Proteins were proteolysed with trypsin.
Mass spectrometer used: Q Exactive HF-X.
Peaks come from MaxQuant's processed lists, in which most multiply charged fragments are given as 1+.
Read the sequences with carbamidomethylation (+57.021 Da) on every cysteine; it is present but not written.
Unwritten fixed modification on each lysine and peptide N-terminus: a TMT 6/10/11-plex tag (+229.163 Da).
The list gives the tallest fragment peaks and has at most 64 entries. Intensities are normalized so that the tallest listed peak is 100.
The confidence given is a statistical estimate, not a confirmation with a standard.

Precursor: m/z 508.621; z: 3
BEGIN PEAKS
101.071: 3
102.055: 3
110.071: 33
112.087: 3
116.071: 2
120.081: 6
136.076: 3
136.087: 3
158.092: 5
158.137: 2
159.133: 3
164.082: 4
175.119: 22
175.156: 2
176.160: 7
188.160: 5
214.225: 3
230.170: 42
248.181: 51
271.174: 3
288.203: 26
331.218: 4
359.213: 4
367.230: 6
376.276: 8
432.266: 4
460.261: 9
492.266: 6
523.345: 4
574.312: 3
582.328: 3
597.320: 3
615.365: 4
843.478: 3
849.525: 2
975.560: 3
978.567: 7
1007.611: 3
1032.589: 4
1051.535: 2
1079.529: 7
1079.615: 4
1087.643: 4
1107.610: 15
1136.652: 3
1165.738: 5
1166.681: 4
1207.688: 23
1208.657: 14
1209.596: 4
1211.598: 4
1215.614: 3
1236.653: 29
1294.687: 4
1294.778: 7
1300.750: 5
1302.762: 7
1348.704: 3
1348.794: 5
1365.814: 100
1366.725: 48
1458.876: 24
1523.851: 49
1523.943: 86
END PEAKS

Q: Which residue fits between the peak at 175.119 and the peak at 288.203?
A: A residue mass of 113.084, that of leucine or isoleucine (L/I), matches the observed gap of 113.084.

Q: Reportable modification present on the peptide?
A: No, none.

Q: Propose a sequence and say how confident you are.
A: {"FDKEEEIR": "99%"}

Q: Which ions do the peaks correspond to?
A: {"175.119": "y1", "288.203": "y2", "1032.589": "y6", "574.312": "y7^2+", "492.266": "b2", "849.525": "b3", "978.567": "b4", "1107.610": "b5", "1236.653": "b6", "158.092": "y1-17", "271.174": "y2-17", "1079.615": "a5", "1208.657": "a6", "1523.851": "p", "102.055": "immonium E", "112.087": "immonium R-17", "120.081": "immonium F", "230.170": "tag ion"}

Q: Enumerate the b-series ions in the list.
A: b2, b3, b4, b5 and b6.